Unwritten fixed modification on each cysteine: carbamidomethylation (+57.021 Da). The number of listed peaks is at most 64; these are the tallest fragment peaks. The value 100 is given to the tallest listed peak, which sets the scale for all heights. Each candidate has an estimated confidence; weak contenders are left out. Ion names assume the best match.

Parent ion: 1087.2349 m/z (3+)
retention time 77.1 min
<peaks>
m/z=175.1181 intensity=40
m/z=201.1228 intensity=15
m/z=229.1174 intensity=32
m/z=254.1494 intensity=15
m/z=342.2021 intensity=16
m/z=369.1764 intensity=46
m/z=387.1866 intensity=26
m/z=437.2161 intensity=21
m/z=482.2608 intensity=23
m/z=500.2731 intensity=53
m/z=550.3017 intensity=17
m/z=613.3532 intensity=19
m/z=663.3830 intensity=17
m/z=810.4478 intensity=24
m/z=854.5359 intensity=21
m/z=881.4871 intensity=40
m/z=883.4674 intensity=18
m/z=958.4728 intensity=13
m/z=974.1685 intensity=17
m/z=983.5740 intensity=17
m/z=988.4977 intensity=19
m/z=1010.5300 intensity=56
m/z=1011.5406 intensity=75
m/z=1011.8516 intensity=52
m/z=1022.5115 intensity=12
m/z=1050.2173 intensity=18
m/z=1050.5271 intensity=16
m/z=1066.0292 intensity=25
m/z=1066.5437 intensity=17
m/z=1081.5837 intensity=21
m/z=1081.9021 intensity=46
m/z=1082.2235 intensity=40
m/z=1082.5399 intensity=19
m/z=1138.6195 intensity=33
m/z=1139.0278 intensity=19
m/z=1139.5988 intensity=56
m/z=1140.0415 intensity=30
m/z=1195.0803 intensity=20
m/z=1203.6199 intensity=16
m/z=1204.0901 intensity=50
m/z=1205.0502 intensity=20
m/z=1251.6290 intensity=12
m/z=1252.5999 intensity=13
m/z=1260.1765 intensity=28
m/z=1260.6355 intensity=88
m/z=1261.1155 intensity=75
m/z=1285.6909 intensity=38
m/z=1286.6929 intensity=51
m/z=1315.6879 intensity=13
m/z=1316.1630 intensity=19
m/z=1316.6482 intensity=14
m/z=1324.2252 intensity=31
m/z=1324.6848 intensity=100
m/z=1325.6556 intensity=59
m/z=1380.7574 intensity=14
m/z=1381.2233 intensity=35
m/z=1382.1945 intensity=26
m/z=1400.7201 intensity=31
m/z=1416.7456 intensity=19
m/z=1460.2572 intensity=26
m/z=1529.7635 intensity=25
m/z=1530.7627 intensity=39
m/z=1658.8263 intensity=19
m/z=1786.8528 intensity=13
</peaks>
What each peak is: y1 +R at 175.1181 | y3 +FD at 437.2161 | y4 +L at 550.3017 | y5 +L at 663.3830 | y6 +F at 810.4478 | y7 +A at 881.4871 | y8 +E at 1010.5300 | y9 +K at 1138.6195 | y10 +F at 1285.6909 | y11 +D at 1400.7201 | y12 +E at 1529.7635 | b2 +ID at 229.1174 | b3 +L at 342.2021 | b5 +SA at 500.2731 | b6 +I at 613.3532 | b8 +KI at 854.5359 | b9 +E at 983.5740 | y19-NH3++ at 1195.0803 | y20-NH3++ at 1251.6290 | b5-H2O at 482.2608 | a2 at 201.1228 | int DLSA at 387.1866 | y10 isotope at 1286.6929 | y12 isotope at 1530.7627
Possible sequences:
- IDLSAIKIEFSKEQQEDFKEAFLLFDR: 99%
Modifications: none
Matched intensity: 35%
From protein: Myosin light chain 1/3, skeletal muscle isoform (Myl1, P05977)
Position in protein: 32-58
Species: Mus musculus
Residues the ladder does not order: I1-D2, S4-A5, K7-I8, F10-Q15, F25-D26

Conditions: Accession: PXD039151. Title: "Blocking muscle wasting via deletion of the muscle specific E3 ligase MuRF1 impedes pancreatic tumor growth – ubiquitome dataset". The sample comes from Mus musculus. Recorded for this sample: material: tibialis anterior muscle (pooled); extract: diGly (K-ε-GG) ubiquitin remnant peptide enrichment. Digestion enzyme: trypsin. Instrument: Orbitrap Fusion Lumos (fragmentation by HCD).